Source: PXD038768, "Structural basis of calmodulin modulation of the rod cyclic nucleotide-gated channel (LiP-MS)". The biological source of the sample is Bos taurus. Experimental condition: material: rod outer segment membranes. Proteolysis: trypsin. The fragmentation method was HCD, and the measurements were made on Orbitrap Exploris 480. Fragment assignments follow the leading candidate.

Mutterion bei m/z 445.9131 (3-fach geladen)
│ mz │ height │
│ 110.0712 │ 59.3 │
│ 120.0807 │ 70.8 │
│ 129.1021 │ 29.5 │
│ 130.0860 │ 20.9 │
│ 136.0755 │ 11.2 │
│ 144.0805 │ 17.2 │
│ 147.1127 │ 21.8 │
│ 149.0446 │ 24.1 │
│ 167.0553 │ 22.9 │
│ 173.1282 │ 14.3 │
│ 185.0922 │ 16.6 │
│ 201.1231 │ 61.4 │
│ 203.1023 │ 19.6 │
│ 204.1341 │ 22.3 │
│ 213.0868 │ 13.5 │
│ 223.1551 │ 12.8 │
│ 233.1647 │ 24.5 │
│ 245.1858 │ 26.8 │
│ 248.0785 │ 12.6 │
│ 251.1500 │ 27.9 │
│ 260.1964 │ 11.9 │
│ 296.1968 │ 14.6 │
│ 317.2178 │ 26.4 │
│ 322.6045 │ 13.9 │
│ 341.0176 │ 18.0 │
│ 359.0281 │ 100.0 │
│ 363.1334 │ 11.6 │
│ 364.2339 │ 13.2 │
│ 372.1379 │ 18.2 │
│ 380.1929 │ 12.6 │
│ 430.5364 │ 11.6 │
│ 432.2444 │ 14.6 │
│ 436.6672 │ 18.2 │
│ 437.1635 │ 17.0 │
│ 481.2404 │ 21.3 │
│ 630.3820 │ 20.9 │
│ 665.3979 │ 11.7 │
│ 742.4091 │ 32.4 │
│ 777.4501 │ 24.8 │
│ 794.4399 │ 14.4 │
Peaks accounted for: [(147.11, "y1 +K"), (260.20, "y2 +L"), (432.24, "y3 +D[+57.0215]"), (742.41, "y6 +PNV"), (481.24, "b4"), (129.10, "y1-H2O"), (130.09, "y1-NH3"), (213.09, "b2-H2O"), (203.10, "a2"), (364.23, "internal-LHI"), (380.19, "internal-ELH"), (110.07, "imm. H")]
Proposed peptides:
  TELHIPNVD[+57.0215]LK - favoured